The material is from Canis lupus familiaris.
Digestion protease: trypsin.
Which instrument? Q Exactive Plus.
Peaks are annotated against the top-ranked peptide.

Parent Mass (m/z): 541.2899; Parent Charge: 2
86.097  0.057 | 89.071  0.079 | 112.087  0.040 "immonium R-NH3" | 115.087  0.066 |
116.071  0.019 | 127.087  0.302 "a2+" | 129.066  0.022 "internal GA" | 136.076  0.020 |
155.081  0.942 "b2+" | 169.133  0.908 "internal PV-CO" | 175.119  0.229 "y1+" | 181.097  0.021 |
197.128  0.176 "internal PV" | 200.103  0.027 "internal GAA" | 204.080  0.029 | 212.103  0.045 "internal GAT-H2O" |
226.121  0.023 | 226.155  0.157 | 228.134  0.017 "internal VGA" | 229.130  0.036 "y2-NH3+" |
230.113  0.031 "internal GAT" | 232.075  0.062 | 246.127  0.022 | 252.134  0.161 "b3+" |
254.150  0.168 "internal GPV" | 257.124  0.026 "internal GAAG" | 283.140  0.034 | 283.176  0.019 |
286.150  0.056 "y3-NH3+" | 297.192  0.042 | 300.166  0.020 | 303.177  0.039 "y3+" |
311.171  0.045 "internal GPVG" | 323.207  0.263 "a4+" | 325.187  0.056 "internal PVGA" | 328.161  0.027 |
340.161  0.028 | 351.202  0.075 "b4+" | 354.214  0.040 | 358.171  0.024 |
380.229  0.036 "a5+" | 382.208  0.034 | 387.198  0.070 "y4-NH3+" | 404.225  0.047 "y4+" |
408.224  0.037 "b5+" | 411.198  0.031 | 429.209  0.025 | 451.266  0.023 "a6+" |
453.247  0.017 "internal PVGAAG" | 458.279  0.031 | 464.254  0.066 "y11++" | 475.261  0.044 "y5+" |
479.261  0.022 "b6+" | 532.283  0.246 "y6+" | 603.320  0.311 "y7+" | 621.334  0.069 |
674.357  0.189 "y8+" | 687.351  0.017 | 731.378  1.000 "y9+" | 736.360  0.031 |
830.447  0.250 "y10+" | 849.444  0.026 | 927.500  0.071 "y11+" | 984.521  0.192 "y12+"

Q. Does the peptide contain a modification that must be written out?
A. None.

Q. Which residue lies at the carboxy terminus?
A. Residue: arginine (R).

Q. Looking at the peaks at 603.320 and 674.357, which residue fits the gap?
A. A residue mass of 71.037, that of alanine (A), matches the observed gap of 71.037.

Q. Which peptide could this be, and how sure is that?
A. PGPVGAAGATGAR
How sure: 0.99

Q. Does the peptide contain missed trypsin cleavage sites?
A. Zero missed sites.

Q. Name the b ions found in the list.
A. b2, b3, b4, b5 and b6.